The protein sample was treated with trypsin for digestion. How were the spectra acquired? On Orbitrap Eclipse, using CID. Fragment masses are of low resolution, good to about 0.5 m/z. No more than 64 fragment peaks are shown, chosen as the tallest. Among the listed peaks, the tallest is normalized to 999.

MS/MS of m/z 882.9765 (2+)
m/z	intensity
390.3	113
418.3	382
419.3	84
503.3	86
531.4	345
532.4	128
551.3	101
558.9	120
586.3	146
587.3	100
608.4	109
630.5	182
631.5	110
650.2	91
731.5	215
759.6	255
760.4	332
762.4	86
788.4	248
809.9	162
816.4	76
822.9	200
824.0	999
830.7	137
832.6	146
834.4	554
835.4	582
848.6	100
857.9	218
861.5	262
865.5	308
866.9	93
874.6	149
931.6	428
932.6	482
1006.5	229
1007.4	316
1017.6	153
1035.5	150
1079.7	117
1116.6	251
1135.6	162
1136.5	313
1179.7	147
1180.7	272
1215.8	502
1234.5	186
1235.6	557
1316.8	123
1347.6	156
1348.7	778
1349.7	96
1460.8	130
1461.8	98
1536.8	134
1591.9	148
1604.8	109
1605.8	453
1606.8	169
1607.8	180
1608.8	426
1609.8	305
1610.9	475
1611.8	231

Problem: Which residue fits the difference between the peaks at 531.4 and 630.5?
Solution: Observed 99.1, residue mass 99.1, matched to valine (V).

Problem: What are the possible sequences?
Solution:
1. (tmtpro)-LIVEGDFTPAGGER, high

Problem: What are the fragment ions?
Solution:
y8+	834.4
b6+	931.6
y4+ or b1+	418.3
b2+	531.4
b4+	759.6
y10+	1006.5
a4+	731.5
y12+	1234.5
b3+	630.5
y11+	1135.6
y13+	1347.6
b8+	1179.7
y6+	586.3
b2+ isotope	532.4
a1+	390.3
a2+	503.3